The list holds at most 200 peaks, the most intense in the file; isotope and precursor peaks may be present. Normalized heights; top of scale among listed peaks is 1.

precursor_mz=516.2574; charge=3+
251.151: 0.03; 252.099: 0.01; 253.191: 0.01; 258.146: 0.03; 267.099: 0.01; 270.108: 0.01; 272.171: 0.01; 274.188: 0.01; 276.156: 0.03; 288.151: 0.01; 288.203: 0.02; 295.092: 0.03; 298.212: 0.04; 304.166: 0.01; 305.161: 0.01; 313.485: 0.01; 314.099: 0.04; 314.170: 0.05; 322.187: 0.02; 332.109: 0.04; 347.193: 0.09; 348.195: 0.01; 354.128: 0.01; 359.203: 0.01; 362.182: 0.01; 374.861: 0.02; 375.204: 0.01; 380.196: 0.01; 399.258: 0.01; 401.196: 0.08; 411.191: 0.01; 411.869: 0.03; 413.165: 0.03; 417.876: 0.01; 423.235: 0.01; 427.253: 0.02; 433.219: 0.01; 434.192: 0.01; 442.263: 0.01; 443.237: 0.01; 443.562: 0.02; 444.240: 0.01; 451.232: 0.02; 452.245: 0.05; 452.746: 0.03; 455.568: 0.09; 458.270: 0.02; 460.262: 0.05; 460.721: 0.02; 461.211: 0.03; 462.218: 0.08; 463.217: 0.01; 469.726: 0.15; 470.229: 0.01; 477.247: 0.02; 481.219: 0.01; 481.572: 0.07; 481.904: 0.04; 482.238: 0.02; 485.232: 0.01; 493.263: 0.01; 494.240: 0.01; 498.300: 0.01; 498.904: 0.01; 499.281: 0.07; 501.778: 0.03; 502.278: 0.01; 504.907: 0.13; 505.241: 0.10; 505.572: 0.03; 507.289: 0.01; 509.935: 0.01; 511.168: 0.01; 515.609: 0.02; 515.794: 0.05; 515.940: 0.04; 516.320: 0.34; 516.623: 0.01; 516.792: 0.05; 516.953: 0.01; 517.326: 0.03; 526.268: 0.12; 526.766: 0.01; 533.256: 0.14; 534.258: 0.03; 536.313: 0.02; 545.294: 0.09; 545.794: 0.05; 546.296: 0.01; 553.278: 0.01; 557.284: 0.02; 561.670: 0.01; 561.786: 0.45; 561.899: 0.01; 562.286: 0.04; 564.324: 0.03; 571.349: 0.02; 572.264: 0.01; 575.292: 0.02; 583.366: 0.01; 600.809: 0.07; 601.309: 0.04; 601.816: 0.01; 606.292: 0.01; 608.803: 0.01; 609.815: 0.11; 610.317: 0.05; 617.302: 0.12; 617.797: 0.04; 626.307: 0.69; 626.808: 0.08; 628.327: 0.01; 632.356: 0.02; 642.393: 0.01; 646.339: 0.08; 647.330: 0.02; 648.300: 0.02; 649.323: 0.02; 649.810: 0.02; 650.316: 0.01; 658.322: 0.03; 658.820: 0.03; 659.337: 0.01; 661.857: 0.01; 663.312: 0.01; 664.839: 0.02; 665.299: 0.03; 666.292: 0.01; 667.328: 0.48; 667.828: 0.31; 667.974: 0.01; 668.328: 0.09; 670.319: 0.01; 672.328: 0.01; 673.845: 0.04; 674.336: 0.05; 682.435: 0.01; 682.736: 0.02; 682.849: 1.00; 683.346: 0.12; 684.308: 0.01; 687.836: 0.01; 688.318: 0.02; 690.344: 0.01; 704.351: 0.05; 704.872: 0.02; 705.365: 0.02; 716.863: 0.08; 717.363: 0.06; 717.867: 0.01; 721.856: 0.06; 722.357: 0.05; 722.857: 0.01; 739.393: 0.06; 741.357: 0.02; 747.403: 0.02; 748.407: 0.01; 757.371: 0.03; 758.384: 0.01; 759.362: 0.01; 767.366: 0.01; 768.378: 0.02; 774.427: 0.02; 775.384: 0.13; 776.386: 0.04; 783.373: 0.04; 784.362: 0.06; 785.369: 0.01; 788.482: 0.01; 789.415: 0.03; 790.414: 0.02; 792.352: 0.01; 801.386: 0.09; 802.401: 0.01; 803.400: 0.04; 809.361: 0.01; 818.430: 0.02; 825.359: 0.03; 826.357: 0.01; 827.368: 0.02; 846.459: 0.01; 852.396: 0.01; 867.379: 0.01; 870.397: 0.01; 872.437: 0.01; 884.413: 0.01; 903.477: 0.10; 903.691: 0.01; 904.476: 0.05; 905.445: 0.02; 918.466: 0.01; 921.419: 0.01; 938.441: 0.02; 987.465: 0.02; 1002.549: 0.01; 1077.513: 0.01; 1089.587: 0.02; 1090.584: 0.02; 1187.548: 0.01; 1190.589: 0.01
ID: NVDESVKELADAEK
Est. probability: 99%
Other contenders: none
Mods: none
Formula: C64H107N17O27
Monoisotopic mass: 1545.7522 Da
Backbone bonds with an ion: 12 of 13
Measured neutral mass: 1545.750 Da
Identified fragments:
y2-H2O: 258.146
y2: 276.156
int(DES-H2O): 314.099
int(ELA): 314.170
int(DES): 332.109
y3: 347.193
y3 isotope: 348.195
int(KELA): 442.263
y8-H2O++: 443.237
y8++: 452.245
y8++ isotope: 452.746
y4: 462.218
y9-NH3++: 493.263
y9++: 501.778
y9++ isotope: 502.278
y5: 533.256
y5 isotope: 534.258
y10++: 545.294
y10++ isotope: 545.794
y10++ 2nd isotope: 546.296
y11-H2O++: 600.809
y11-H2O++ isotope: 601.309
y11-H2O++ 2nd isotope: 601.816
y11++: 609.815
y11++ isotope: 610.317
y6-H2O: 628.327
y6: 646.339
y12-H2O++: 658.322
y12-NH3++: 658.820
y12++: 667.328
y12++ isotope: 667.828
y12++ 2nd isotope: 668.328
y13++: 716.863
y13++ isotope: 717.363
y13++ 2nd isotope: 717.867
y7-H2O: 757.371
y7: 775.384
y7 isotope: 776.386
y8: 903.477
y8 isotope: 904.476
y9: 1002.549
y10: 1089.587
y10 isotope: 1090.584
Probable second peptide in the scan: ALLEAIHPEDRER (3+), giving b3 298.212, b4 427.253, y3 460.262, y4 575.292, y6 801.386, y7 938.441

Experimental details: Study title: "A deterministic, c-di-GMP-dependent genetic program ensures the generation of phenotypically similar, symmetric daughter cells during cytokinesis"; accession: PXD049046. The sample material stems from Myxococcus xanthus. Sample conditions: material: cells; treatment: biotin 100 µM and cephalexin 35 µg/ml; time: 4 h; medium: 1% CTT liquid medium; extract: streptavidin enrichment of biotinylated proteins, on-bead tryptic digest. Digested with trypsin. Fragmentation: HCD; instrument: Orbitrap Exploris 480.